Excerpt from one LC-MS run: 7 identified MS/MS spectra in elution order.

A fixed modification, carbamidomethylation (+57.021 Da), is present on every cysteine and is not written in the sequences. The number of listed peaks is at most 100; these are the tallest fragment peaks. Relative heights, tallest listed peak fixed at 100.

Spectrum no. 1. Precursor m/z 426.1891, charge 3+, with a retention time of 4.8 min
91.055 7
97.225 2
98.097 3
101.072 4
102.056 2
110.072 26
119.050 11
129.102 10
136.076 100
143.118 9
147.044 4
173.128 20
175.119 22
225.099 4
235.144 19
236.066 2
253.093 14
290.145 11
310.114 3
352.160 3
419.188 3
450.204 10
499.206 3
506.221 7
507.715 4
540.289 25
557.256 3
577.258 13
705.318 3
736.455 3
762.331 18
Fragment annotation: 136.076 -> imm Y; 110.072 -> imm H; 175.119 -> y1+; 235.144 -> a2+; 762.331 -> y7+; 253.093 -> internal DH; 577.258 -> y5+; 290.145 -> y2+; 450.204 -> y8++; 506.221 -> y4+; 225.099 -> internal DH-CO; 507.715 -> y9++; 101.072 -> imm Q; 419.188 -> y3+; 352.160 -> internal VDH; 557.256 -> y10++; 310.114 -> internal DHG; 705.318 -> y6+; 499.206 -> y9-NH3++; 102.056 -> imm E
First choice: YVDHGQASEDR 99%
Modifications: none
Formula: C52H77N17O21
Mass error: -2.0 ppm
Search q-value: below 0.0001
Protein's organism: Myxococcus xanthus
Precursor neutral mass: 1275.545 Da

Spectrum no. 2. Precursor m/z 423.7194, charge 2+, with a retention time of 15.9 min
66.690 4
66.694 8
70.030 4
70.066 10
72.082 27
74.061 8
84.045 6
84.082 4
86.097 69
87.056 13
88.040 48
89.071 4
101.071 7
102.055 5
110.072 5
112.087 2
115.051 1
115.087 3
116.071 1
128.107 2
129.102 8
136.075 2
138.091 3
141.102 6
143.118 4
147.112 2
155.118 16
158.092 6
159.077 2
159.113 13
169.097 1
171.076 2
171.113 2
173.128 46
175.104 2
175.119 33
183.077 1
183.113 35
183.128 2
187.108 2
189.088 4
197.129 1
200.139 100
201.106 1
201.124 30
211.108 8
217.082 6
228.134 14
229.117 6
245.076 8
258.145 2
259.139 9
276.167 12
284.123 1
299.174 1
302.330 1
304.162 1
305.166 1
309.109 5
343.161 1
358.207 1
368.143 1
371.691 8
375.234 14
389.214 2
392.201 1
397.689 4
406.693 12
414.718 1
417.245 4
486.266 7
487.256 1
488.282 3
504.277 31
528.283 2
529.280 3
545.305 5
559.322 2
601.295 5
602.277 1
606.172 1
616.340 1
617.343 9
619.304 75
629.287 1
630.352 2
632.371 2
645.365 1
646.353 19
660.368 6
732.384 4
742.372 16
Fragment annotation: 200.139 -> a2+; 619.304 -> y5+; 86.097 -> imm L/I; 88.040 -> imm D; 173.128 -> internal VT-CO; 183.113 -> internal VT-H2O; 175.119 -> y1+; 504.277 -> y4+; 201.124 -> internal VT; 72.082 -> imm V; 228.134 -> b2+; 375.234 -> y3+; 87.056 -> a1+; 276.167 -> y2+; 259.139 -> y2-NH3+; 245.076 -> internal DE; 74.061 -> imm T; 211.108 -> b2-NH3+; 486.266 -> y4-H2O+; 158.092 -> y1-NH3+; 217.082 -> internal DE-CO; 84.045 -> imm E-H2O; 229.117 -> internal LD; 601.295 -> y5-H2O+; 102.055 -> imm E; 732.384 -> y6+; 112.087 -> imm R-NH3; 487.256 -> y4-NH3+; 358.207 -> y3-NH3+; 602.277 -> y5-NH3+; 343.161 -> b3+; 414.718 -> parent-H2O++
First choice: NLDEVTR 99%
Modifications: none
Formula: C34H59N11O14
Mass error: -0.1 ppm
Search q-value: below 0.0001
Protein's organism: Myxococcus xanthus
Precursor neutral mass: 845.424 Da

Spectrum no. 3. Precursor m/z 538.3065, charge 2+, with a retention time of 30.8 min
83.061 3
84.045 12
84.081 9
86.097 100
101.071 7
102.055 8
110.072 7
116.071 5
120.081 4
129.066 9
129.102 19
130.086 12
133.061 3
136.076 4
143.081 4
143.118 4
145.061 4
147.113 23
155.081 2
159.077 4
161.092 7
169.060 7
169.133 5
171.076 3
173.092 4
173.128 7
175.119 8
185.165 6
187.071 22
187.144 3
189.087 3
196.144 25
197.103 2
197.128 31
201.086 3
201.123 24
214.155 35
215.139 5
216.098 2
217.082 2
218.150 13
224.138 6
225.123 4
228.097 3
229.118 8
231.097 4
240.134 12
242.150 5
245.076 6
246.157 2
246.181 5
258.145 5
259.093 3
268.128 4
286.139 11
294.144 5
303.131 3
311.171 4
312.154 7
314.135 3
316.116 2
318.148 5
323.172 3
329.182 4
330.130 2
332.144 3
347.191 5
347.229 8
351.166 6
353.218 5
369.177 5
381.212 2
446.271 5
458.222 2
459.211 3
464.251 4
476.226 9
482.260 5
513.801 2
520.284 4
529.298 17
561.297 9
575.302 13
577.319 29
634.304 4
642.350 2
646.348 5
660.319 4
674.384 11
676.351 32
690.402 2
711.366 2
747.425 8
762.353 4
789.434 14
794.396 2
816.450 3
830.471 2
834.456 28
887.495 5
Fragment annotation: 86.097 -> imm L/I; 214.155 -> a2+; 577.319 -> y5+; 834.456 -> y8+; 147.113 -> y1+; 129.102 -> y1-H2O+; 529.298 -> parent-H2O++; 240.134 -> internal ISG-H2O; 130.086 -> y1-NH3+; 84.045 -> imm E-H2O; 84.081 -> imm K-NH3; 347.229 -> y3+; 747.425 -> y7+; 102.055 -> imm E; 101.071 -> a1+; 312.154 -> b3-NH3+; 224.138 -> b2-H2O+; 369.177 -> b4-NH3+; 246.181 -> y2+; 242.150 -> b2+; 258.145 -> internal ISG; 482.260 -> b5-NH3+; 329.182 -> b3+; 225.123 -> b2-NH3+; 311.171 -> b3-H2O+; 314.135 -> internal TET-H2O; 332.144 -> internal TET; 816.450 -> y8-H2O+; 690.402 -> y6+; 711.366 -> b7-H2O+
First choice: QISGITETVK 90%
Modifications: none
Formula: C46H82N12O17
Mass error: +5.9 ppm
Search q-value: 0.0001
Protein's organism: Myxococcus xanthus
Precursor neutral mass: 1074.598 Da
Probable second peptide in the scan: EGVITVEEAK [z=2] - 187.071 -> b2+; 218.150 -> y2+; 286.139 -> b3+; 347.191 -> y3+; 575.302 -> y5+; 676.351 -> y6+; 789.434 -> y7+

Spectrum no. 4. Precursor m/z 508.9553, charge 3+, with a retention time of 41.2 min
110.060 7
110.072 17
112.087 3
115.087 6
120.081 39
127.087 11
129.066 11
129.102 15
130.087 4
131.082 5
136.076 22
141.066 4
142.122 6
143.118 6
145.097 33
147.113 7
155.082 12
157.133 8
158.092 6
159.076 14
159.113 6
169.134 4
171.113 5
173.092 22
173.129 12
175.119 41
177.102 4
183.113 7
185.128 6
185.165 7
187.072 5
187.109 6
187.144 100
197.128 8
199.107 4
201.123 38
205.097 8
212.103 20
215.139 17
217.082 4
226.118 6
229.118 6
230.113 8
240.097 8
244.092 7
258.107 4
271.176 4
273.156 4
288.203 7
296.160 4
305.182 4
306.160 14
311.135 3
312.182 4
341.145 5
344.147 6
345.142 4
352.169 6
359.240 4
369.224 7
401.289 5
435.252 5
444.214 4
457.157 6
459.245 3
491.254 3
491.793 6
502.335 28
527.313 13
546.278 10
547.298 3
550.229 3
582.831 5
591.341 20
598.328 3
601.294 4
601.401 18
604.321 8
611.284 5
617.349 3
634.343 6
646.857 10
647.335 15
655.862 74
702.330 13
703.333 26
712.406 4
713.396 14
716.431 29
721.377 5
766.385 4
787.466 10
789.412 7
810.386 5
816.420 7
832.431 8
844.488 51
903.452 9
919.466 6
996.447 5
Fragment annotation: 187.144 -> a2+; 655.862 -> y12++; 175.119 -> y1+; 591.341 -> y11++; 215.139 -> b2+; 713.396 -> y7+; 527.313 -> y10++; 646.857 -> y12-H2O++; 240.097 -> internal GAE-H2O; 197.128 -> b2-H2O+; 288.203 -> y2+; 158.092 -> y1-NH3+; 491.793 -> y9++; 226.118 -> internal PGA; 435.252 -> y8++; 582.831 -> y11-NH3++; 359.240 -> y3+; 712.406 -> y13++; 258.107 -> internal GAE; 271.176 -> y2-NH3+; 112.087 -> imm R-NH3; 598.328 -> y6-H2O+
First choice: TIEQALRPGAEAIR 99%
Modifications: none
Formula: C65H113N21O21
Mass error: +1.4 ppm
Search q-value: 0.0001
Protein's organism: Myxococcus xanthus
Precursor neutral mass: 1523.844 Da

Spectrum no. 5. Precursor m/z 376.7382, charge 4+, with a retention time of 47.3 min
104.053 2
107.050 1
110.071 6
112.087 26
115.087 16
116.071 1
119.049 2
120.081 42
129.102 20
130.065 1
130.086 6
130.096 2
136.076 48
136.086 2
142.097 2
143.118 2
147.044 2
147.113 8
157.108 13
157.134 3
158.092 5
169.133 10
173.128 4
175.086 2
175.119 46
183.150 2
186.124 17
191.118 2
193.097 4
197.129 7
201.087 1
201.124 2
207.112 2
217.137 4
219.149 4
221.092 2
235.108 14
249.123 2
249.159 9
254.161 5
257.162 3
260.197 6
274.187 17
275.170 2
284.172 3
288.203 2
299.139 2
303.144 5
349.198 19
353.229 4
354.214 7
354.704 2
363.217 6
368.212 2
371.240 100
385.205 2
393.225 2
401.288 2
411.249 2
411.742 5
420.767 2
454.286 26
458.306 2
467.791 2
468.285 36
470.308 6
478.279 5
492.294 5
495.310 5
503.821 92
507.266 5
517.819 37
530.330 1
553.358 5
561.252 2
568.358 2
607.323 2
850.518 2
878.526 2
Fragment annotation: 371.240 -> y3+; 175.119 -> y1+; 517.819 -> b9++; 468.285 -> b8++; 112.087 -> imm R-NH3; 274.187 -> y2+; 186.124 -> y3++; 157.108 -> y1-H2O+; 169.133 -> internal VP-CO; 197.129 -> internal VP; 354.214 -> y3-NH3+; 470.308 -> y4+; 363.217 -> b6++; 158.092 -> y1-NH3+; 254.161 -> b2+; 411.742 -> b7++; 353.229 -> y3-H2O+; 257.162 -> y2-NH3+; 104.053 -> imm M; 354.704 -> b6-NH3++; 385.205 -> b3+
First choice: RPMLARPLVVPVR 99%
Modifications: none
Formula: C68H122N22O14S
Mass error: +0.4 ppm
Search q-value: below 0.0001
Protein's organism: Myxococcus xanthus
Precursor neutral mass: 1502.924 Da

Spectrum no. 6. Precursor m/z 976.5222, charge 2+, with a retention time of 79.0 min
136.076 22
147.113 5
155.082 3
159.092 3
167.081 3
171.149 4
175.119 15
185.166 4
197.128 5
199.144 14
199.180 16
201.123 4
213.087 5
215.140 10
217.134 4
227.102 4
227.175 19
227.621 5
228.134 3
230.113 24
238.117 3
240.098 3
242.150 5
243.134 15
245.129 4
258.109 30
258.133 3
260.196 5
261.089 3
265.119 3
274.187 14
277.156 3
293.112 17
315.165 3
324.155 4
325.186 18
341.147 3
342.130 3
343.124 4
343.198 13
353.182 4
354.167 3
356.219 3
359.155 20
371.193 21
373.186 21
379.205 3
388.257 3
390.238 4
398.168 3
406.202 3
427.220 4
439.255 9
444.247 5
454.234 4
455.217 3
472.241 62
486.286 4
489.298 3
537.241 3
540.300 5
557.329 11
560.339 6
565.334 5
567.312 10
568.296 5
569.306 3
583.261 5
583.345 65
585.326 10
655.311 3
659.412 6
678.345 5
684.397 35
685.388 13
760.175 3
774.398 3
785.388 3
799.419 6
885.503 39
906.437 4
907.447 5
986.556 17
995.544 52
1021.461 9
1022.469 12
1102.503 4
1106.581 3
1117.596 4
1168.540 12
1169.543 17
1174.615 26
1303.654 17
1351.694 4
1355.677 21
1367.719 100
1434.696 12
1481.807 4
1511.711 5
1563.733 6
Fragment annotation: 1367.719 -> y12+; 583.345 -> y5+; 472.241 -> b4+; 995.544 -> y9+; 684.397 -> y6+; 371.193 -> internal QEL; 373.186 -> internal PFQ; 359.155 -> internal TQE; 325.186 -> b3-H2O+; 343.198 -> b3+; 557.329 -> a5+; 215.140 -> b2+; 585.326 -> b5+; 567.312 -> b5-H2O+; 799.419 -> y7+; 260.196 -> y2+; 197.128 -> b2-H2O+; 444.247 -> a4+; 568.296 -> b5-NH3+; 147.113 -> y1+; 565.334 -> y5-H2O+; 1351.694 -> b12-H2O+; 353.182 -> internal QEL-H2O; 454.234 -> b4-H2O+; 324.155 -> internal PPE; 486.286 -> y4+; 1106.581 -> y10-NH3+; 569.306 -> internal PFQPV; 455.217 -> b4-NH3+; 341.147 -> internal TQE-H2O
First choice: LTQELPFQPVDTPPELK 99%
Modifications: none
Formula: C90H142N20O28
Mass error: -0.2 ppm
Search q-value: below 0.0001
Protein's organism: Myxococcus xanthus
Precursor neutral mass: 1951.030 Da
Probable second peptide in the scan: ILYEMEGMTPEVATGALK [z=2] - 227.175 -> b2+; 388.257 -> y4+; 390.238 -> b3+; 560.339 -> y6+; 659.412 -> y7+; 885.503 -> y9+; 986.556 -> y10+; 1117.596 -> y11+; 1174.615 -> y12+; 1303.654 -> y13+; 1434.696 -> y14+; 1563.733 -> y15+

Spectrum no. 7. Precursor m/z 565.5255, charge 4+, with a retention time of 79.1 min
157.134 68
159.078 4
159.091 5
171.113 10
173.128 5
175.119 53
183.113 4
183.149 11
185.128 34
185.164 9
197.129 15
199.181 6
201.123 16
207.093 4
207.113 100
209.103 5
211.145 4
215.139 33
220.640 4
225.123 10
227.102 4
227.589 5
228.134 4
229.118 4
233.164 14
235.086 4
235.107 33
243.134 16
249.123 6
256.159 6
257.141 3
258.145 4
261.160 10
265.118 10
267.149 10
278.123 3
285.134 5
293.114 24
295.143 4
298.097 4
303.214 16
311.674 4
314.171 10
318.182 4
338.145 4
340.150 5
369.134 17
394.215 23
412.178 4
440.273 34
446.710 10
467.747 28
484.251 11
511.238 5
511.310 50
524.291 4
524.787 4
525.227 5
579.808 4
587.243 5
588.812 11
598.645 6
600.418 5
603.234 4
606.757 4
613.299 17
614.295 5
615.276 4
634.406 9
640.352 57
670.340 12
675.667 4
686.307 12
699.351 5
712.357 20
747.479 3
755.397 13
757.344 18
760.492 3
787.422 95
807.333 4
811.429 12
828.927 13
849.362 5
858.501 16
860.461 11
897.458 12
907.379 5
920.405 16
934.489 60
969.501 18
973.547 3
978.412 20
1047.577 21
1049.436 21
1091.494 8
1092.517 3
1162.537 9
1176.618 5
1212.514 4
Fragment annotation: 207.113 -> a2+; 787.422 -> y6+; 934.489 -> y7+; 640.352 -> y5+; 175.119 -> y1+; 511.310 -> y4+; 440.273 -> y3+; 235.107 -> b2+; 215.139 -> internal EL-CO; 467.747 -> y7++; 293.114 -> b5-H2O++; 394.215 -> y6++; 1047.577 -> y8+; 369.134 -> internal ACH; 920.405 -> b8+; 243.134 -> internal EL; 303.214 -> y2+; 233.164 -> internal LF-CO; 755.397 -> y12++; 828.927 -> y13++; 897.458 -> y14++; 670.340 -> y10++; 588.812 -> y9++; 261.160 -> internal LF; 225.123 -> internal EL-H2O; 171.113 -> internal GL; 267.149 -> internal FF-CO; 256.159 -> y4++; 598.645 -> y14+++; 1176.618 -> y9+; 209.103 -> internal AH; 699.351 -> y17+++; 285.134 -> internal HF; 298.097 -> internal CH; 220.640 -> y3++; 524.291 -> y8++; 311.674 -> y5-H2O++; 603.234 -> b5+; 338.145 -> internal EAH; 675.667 -> y16+++; 318.182 -> internal FGL; 606.757 -> b10++; 295.143 -> internal FF; 579.808 -> y9-H2O++; 1212.514 -> b10+; 257.141 -> internal HF-CO
First choice: YAACHFGLYELFFEAHKR 99%
Modifications: only the fixed ones
Formula: C107H147N27O26S
Mass error: -0.1 ppm
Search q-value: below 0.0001
Protein's organism: Myxococcus xanthus
Precursor neutral mass: 2258.073 Da
Probable second peptide in the scan: ALELDPGRPLLLGTVVEHAEK [z=4] - 185.128 -> b2+; 314.171 -> b3+; 484.251 -> y4+; 613.299 -> y5+; 811.429 -> y7+; 969.501 -> y9+

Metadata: Derived from Myxococcus xanthus DK 1622. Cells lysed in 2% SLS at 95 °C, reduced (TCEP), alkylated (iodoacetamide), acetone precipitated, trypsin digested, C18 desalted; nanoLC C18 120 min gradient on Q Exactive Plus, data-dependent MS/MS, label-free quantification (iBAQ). Sample conditions: strain: DK1622 derivative. The sample was digested using trypsin.